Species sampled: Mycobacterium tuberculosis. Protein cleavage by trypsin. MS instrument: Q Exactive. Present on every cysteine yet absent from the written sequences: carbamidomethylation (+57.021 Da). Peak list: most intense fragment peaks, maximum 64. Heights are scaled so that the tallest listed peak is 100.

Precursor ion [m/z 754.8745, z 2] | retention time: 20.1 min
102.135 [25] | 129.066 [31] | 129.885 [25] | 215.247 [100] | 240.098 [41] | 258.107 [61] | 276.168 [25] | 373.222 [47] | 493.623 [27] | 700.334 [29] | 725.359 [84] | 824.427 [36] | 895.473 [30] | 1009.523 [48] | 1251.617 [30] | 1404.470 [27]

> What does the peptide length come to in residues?
14 residues long.

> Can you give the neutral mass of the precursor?
Taking the proton mass 1.00728 off the m/z and then multiplying by 2 gives 1507.734 Da.

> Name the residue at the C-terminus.
R = arginine.

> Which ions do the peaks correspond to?
276.168: y_2, 373.222: y_3, 725.359: y_7, 824.427: y_8, 895.473: y_9, 1009.523: y_10, 258.107: b_2, 240.098: b_2-H2O

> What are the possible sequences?
EQLENAVGSHAPTR
P(correct): 99%

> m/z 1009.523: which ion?
m/z 1009.523 is due to y_10, that is, the last 10 residues (NAVGSHAPTR), charge 1+.

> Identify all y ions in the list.
y2, y3, y7, y8, y9 and y10.